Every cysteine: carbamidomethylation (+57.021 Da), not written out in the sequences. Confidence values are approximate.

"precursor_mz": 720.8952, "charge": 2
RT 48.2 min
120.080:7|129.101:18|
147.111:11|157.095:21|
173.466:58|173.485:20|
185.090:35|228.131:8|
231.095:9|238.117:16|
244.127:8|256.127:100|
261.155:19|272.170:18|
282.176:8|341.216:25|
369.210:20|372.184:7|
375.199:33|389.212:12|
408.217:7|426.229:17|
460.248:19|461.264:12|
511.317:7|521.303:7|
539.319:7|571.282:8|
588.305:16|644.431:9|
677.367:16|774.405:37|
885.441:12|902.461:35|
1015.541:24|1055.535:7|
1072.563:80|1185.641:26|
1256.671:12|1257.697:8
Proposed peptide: SPALGLQSVQAQNK (99%)
Mods: none
Chemical formula: C61H105N19O21
Calculated monoisotopic mass: 1439.7732 Da
Intensity explained: 79%
Neutral mass: 1439.776 Da
Peak annotations: 256.127 b3+ | 1072.563 y10+ | 774.405 y7+ | 185.090 b2+ | 902.461 y8+ | 1185.641 y11+ | 341.216 a4+ | 1015.541 y9+ | 157.095 a2+ | 369.210 b4+ | 460.248 y4+ | 261.155 y2+ | 129.101 y1-H2O+ | 426.229 b5+ | 588.305 y5+ | 677.367 y13++ | 238.117 b3-H2O+ | 1256.671 y12+ | 389.212 y3+ | 885.441 y8-NH3+ | 147.111 y1+ | 571.282 y5-NH3+ | 244.127 y2-NH3+ | 282.176 int(PAL) | 228.131 a3+ | 511.317 a6+ | 1055.535 y10-NH3+ | 539.319 b6+ | 372.184 y3-NH3+ | 521.303 b6-H2O+ | 408.217 b5-H2O+

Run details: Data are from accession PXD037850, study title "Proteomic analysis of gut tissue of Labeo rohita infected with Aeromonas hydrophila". The sample analysed here came from Labeo rohita. Sample conditions: material: intestine tissue; treatment: vehicle (PBS injection); time: 48 hours post infection. Proteins were cut into peptides with trypsin. These are HCD spectra acquired on Orbitrap Fusion.